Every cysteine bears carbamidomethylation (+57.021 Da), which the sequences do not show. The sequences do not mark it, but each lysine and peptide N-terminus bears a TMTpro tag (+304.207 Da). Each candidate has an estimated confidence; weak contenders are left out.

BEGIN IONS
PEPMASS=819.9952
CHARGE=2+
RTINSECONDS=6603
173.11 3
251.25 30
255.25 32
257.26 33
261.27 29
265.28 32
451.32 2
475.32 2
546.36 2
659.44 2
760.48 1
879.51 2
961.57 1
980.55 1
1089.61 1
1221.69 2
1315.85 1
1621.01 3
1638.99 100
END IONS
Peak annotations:
451.32	y1
475.32	b2
546.36	b3
659.44	b4
760.48	b5
879.51	y5
980.55	y6
1089.61	b8
1221.69	y9
1638.99	p
Candidate peptides:
1. LGALTAEEVK (0.90)
Precursor error: -5.5 ppm
Explained intensity: 41%
Bond coverage: 7 of 9
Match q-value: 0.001
Source protein: KRR1 small subunit processome component (Krr1, A0A8C2QDP6)
Protein positions: 358-367
Organism: Cricetulus griseus
Order not shown by the fragments: A6-E8

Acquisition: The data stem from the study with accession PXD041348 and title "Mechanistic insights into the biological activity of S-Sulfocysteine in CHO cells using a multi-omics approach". The sample originates from Cricetulus griseus. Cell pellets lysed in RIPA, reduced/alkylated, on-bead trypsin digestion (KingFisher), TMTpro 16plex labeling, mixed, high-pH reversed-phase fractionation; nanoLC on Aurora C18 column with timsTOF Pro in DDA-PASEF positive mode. Sample conditions: run type: fraction series; strain: CHO-K1 GS; material: cells; extract: tryptic peptides, high pH reversed-phase fraction; fraction: fraction 3. Proteins were proteolysed with trypsin. The mass spectrometer was timsTOF Pro.